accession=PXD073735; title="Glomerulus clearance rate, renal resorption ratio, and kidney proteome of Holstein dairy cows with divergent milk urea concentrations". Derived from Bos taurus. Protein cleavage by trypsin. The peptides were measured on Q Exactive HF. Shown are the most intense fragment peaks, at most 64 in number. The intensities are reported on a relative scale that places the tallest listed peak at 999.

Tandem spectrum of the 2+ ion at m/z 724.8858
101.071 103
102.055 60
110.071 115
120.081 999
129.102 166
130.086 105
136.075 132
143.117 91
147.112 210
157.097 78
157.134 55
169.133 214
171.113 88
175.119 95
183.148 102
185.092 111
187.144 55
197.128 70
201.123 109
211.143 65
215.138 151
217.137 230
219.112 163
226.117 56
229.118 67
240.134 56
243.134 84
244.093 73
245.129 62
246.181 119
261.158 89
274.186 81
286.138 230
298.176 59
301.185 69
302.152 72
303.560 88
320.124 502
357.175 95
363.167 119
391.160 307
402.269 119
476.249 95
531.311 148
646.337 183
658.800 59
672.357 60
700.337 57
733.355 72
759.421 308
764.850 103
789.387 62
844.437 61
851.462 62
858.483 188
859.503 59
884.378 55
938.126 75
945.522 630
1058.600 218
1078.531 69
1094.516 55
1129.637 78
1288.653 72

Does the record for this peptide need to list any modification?
Modifications to report: none.

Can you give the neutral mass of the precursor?
With 1.00728 as the proton mass, (m/z − 1.00728) × 2 = 1447.757 Da.

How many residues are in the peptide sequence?
Residue count: 14.

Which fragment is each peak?
102.055,Imm-E
120.081,Imm-F
129.102,y1-H2O
130.086,y1-NH3
147.112,y1
157.097,internal GV
201.123,internal LS
219.112,internal FA
229.118,internal LD
246.181,y2
286.138,internal EGV
320.124,b3
363.167,a4
391.160,b4
402.269,y4
531.311,y5
646.337,y6
759.421,y7
858.483,y8
945.522,y9
1058.600,y10
1129.637,y11

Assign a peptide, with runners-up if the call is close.
GDFALSVLDEGVVK (99%)

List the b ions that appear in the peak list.
b3 and b4.

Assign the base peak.
The peak at m/z 120.081 is the ion Imm-F, which here means the immonium ion of phenylalanine.